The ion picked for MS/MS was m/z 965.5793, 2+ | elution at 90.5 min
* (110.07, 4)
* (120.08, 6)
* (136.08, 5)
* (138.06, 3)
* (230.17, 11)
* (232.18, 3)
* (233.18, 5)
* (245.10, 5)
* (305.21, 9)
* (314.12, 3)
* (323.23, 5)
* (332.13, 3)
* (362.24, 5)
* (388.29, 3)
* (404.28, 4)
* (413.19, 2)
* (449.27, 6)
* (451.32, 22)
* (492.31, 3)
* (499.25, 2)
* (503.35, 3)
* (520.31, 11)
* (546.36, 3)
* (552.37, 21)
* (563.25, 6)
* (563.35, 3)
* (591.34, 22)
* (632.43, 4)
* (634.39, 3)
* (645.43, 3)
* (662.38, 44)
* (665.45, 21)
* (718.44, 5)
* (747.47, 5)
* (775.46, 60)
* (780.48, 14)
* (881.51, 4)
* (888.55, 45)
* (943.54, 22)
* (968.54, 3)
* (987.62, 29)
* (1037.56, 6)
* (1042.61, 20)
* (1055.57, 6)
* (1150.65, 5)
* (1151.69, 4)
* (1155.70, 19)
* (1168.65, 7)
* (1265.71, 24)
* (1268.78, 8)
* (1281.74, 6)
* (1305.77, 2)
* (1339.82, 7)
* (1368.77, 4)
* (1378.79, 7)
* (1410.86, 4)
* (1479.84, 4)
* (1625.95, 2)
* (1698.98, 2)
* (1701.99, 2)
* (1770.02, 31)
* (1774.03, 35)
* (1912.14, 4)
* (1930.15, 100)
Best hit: (tmtpro)-GSAAAIIVYDITK(tmtpro)
Confidence: almost certain
Modifications: a TMTpro tag on the N-terminus and a TMTpro tag on K13
Theoretical neutral mass: 1929.1432 Da
Fragment ions: y1 at 451.32; y2 at 552.37; y3 at 665.45; y4 at 780.48; y5 at 943.54; y6 at 1042.61; y7 at 1155.70; y8 at 1268.78; y9 at 1339.82; y10 at 1410.86; b1 at 362.24; b2 at 449.27; b3 at 520.31; b4 at 591.34; b5 at 662.38; b6 at 775.46; b7 at 888.55; b8 at 987.62; b10 at 1265.71; b11 at 1378.79; b12 at 1479.84; a3 at 492.31; a4 at 563.35; a5 at 634.39; a6 at 747.47; precursor at 1930.15; Imm-Y at 136.08; cleaved tag at 305.21

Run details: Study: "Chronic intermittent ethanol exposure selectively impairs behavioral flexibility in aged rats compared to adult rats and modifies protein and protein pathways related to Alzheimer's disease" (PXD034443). Origin (species): Rattus norvegicus. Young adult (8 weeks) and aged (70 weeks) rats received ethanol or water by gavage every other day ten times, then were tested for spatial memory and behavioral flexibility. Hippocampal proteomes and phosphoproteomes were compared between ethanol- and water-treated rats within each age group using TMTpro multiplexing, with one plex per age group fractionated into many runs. Experimental condition: material: hippocampus; time: young adult (8 weeks old at start); tmt mix: ethanol gavage and water gavage rats; fraction: 10. Protease for the digest: trypsin. For these measurements the instrument was Q Exactive HF.